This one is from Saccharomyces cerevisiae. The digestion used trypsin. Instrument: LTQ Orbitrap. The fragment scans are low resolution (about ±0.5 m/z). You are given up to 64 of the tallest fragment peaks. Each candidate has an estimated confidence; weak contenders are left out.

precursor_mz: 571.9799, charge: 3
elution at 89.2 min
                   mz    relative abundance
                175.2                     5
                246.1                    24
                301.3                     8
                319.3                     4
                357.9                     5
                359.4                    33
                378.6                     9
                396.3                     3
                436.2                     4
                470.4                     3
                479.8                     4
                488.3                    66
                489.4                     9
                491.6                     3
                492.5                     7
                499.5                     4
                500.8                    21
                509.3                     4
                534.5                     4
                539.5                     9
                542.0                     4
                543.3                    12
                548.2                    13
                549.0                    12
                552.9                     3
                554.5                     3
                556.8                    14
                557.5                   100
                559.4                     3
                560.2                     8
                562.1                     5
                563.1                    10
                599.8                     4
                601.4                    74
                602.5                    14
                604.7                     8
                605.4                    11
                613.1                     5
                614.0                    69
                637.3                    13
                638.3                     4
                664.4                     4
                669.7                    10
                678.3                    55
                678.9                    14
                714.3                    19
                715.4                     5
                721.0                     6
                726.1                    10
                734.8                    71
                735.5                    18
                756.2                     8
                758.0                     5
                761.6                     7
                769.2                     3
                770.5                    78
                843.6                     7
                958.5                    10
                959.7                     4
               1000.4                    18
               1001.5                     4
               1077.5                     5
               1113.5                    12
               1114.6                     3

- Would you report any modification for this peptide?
  None to report.

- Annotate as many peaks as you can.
  y2 +IN 246.1, y3 +L 359.4, y4 +E 488.3, y8 958.5, b6++ 378.6, b9++ +NEI 556.8, b10++ +N 614.0, b11++ +E 678.3, b12++ +L 734.8, b12-H2O++ 726.1, y4 isotope 489.4, y8 isotope 959.7

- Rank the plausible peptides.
  LQKLSWNEINELIN (confidence 99%)

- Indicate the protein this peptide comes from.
  DNA repair protein RAD1 (RAD1, P06777), residues 1035 to 1048.

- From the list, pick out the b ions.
  b6, b9, b10, b11 and b12.